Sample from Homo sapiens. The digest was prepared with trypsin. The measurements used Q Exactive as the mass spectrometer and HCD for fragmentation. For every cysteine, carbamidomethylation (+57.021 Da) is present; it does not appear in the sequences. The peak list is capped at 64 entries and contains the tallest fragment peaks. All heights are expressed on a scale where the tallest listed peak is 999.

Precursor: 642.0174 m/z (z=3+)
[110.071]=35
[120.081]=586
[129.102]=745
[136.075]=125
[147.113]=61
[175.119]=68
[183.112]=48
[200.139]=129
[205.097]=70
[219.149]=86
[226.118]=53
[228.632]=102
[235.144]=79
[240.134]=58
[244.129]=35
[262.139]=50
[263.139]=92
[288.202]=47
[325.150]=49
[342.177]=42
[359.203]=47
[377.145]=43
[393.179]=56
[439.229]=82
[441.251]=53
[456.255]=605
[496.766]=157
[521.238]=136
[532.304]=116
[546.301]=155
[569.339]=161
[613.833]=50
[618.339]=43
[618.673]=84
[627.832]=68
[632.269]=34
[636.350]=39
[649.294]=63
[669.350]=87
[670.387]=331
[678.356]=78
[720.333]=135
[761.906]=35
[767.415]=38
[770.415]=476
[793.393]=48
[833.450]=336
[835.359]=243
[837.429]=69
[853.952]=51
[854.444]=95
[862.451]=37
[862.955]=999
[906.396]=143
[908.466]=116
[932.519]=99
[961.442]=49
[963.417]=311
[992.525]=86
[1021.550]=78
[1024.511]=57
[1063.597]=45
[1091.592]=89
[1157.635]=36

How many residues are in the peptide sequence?
Number of residues: 17.

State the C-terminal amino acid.
Arginine (R).

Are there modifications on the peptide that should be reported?
No, none to report.

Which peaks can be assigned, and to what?
y1 +R at 175.119 | y3 +PS at 359.203 | y4 +P at 456.255 | y4^2+ at 228.632 | y5 +L at 569.339 | y6 +T at 670.387 | y7 +Y at 833.450 | y8 +V at 932.519 | y10 +PQ at 1157.635 | y13^2+ +PRE at 770.415 | y15^2+ +GQ at 862.955 | y16^3+ +K at 618.339 | b2 +AK at 200.139 | b7 at 767.415 | b9 +PQ at 992.525 | b9^2+ at 496.766 | b10 +V at 1091.592 | b10^2+ at 546.301 | b11^2+ +Y at 627.832 | b12^2+ +T at 678.356 | y3-NH3 at 342.177 | y4-NH3 at 439.229 | y13-NH3^2+ at 761.906 | y15-H2O^2+ at 853.952 | y15-NH3^2+ at 854.444 | b2-NH3 at 183.112 | b3-NH3 at 240.134 | b3-H2O^2+ at 120.081 | b12-H2O^2+ at 669.350 | a10 at 1063.597 | internal QP at 226.118 | internal VY-CO at 235.144 | internal VY at 263.139 | Y immonium at 136.075 | y16^3+ M+1 at 618.673

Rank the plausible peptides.
AKGQPREPQVYTLPPSR, 99%